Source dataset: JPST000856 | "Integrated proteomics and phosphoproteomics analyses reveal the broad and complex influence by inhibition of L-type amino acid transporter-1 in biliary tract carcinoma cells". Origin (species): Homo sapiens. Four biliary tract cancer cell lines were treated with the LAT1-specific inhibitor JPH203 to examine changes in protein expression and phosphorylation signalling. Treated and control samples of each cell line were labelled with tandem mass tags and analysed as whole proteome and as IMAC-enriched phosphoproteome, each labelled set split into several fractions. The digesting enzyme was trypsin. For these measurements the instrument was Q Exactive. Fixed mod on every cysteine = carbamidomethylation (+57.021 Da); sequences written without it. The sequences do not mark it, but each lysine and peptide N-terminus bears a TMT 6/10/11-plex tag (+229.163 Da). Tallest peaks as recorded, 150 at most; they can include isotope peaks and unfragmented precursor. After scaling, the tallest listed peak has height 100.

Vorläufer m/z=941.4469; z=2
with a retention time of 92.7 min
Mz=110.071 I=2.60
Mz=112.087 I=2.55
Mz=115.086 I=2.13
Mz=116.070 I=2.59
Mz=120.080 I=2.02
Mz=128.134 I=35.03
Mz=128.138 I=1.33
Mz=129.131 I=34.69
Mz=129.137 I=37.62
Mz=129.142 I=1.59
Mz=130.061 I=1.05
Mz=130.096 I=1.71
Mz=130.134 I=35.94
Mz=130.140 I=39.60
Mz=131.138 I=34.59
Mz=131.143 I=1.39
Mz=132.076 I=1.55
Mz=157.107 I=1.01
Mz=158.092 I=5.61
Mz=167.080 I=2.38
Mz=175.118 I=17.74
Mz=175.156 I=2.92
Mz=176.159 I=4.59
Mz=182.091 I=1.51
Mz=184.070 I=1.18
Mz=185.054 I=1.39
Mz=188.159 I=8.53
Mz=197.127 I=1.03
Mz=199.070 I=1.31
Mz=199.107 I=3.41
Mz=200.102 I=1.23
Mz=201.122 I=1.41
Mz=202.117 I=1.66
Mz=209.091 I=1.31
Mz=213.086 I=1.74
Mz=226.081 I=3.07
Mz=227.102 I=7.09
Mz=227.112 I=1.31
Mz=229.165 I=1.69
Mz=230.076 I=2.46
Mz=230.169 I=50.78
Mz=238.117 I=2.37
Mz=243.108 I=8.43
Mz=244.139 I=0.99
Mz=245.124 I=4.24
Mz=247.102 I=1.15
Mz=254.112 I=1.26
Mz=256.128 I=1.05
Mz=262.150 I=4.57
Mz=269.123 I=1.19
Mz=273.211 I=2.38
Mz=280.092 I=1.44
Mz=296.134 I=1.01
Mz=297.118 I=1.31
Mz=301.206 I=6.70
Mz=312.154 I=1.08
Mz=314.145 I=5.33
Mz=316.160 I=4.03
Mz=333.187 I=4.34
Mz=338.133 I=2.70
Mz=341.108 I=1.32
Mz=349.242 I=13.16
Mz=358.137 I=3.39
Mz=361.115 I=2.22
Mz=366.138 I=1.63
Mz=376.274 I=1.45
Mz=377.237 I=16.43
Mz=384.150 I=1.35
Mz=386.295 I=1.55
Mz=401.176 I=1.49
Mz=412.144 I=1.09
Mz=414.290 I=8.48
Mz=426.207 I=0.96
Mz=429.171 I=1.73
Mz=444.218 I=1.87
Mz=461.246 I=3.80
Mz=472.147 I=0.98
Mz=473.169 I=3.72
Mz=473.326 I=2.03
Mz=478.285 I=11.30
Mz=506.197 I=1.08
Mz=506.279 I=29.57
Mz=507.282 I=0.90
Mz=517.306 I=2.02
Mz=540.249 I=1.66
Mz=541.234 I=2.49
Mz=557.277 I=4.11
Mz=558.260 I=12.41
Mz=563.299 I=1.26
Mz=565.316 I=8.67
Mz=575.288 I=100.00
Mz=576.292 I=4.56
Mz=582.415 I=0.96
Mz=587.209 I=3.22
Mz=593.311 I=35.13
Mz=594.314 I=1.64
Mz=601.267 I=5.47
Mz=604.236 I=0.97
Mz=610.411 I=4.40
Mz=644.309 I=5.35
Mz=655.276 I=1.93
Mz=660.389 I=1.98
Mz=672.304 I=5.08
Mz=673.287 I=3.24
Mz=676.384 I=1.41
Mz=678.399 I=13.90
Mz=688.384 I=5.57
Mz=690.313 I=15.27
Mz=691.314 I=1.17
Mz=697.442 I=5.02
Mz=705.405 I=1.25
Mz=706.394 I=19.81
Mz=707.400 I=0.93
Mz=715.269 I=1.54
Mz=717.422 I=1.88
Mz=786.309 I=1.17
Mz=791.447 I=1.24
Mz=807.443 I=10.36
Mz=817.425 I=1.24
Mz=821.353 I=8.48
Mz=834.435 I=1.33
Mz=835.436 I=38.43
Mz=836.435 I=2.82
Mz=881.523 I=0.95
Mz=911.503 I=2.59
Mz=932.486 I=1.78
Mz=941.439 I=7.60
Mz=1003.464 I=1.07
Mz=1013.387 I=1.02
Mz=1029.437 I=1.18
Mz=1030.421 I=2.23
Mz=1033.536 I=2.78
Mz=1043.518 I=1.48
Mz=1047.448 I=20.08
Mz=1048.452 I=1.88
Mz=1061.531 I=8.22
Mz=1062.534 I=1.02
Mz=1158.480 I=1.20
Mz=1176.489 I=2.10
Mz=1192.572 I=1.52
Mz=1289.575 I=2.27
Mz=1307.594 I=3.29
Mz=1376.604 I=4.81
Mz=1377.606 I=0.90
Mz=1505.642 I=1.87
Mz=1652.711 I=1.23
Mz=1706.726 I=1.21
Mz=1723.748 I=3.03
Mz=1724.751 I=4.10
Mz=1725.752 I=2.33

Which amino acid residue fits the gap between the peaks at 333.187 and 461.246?
The match is glutamine (Q): gap 128.059, residue mass 128.059.

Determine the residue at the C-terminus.
Arginine, written R.

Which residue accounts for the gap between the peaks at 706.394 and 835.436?
The gap is 129.042, which matches glutamate (E), residue mass 129.043.

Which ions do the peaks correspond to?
{"175.118": "y1 +R", "262.150": "y2 +S", "333.187": "y3 +A", "461.246": "y4 +Q", "575.288": "y5 +N", "690.313": "y6 +N[Deamidated]", "821.353": "y7 +M", "1047.448": "y9 +PE", "1176.489": "y10 +E", "1289.575": "y11 +L", "1376.604": "y12 +S", "1505.642": "y13 +E", "377.237": "b1 +F", "506.279": "b2 +E", "593.311": "b3 +S", "706.394": "b4 +L", "835.436": "b5 +E", "932.486": "b6 +P", "1061.531": "b7 +E", "1192.572": "b8 +M", "1307.594": "b9 +N[Deamidated]", "157.107": "y1-H2O", "158.092": "y1-NH3", "244.139": "y2-H2O", "245.124": "y2-NH3", "316.160": "y3-NH3", "444.218": "y4-NH3", "557.277": "y5-H2O", "558.260": "y5-NH3", "672.304": "y6-H2O", "673.287": "y6-NH3", "1029.437": "y9-H2O", "1030.421": "y9-NH3", "1158.480": "y10-H2O", "688.384": "b4-H2O", "817.425": "b5-H2O", "1043.518": "b7-H2O", "349.242": "a1", "478.285": "a2", "565.316": "a3", "678.399": "a4", "807.443": "a5", "1033.536": "a7", "941.439": "p++", "199.107": "internal EP-CO", "200.102": "internal QA", "201.122": "internal SL", "209.091": "internal EP-H2O", "227.102": "internal EP", "230.076": "internal N[Deamidated]N", "243.108": "internal NQ", "314.145": "internal NQA", "358.137": "internal N[Deamidated]NQ", "361.115": "internal MN[Deamidated]N", "401.176": "internal NQAS", "429.171": "internal N[Deamidated]NQA", "473.169": "internal PEMN[Deamidated]", "587.209": "internal PEMN[Deamidated]N", "715.269": "internal PEMN[Deamidated]NQ", "112.087": "immonium R-NH3", "120.080": "immonium F", "230.169": "cleaved tag", "128.134": "tag reporter", "128.138": "tag reporter", "129.131": "tag reporter", "129.137": "tag reporter", "129.142": "tag reporter", "130.134": "tag reporter", "130.140": "tag reporter", "131.138": "tag reporter", "131.143": "tag reporter", "507.282": "b2 isotope", "576.292": "y5 isotope", "594.314": "b3 isotope", "691.314": "y6 isotope", "707.400": "b4 isotope", "836.435": "b5 isotope", "1048.452": "y9 isotope", "1062.534": "b7 isotope", "1377.606": "y12 isotope"}

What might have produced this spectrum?
FESLEPEMN[Deamidated]NQASR (confidence 0.99)

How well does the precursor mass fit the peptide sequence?
Error in ppm: +0.8 (calculated m/z 941.4461).